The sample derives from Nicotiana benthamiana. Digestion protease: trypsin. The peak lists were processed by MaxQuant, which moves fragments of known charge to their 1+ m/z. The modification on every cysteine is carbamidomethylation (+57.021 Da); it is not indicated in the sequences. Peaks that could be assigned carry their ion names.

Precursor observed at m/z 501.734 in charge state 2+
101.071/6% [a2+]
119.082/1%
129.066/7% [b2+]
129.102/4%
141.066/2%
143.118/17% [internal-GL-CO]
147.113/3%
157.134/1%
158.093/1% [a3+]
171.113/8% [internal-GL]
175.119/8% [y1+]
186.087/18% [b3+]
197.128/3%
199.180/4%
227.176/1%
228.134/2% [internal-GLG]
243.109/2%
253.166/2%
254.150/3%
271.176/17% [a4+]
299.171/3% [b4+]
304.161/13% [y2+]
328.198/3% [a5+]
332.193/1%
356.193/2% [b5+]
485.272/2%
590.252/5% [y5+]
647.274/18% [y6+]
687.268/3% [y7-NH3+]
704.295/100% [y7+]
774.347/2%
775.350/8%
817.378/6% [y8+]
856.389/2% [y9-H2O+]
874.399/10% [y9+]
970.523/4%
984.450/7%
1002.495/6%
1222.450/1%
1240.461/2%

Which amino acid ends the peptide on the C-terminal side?
Arginine (R).

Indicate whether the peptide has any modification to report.
No modification to report.

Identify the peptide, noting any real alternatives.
{"GAGLGGGNDER": "99%"}

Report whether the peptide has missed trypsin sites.
None.

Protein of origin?
ATP-dependent zinc metalloprotease FTSH, chloroplastic (LOC104219041, A0A1U7VIU8, Nicotiana sylvestris), residues 365 to 375; it is shared, with other genes numbering 1.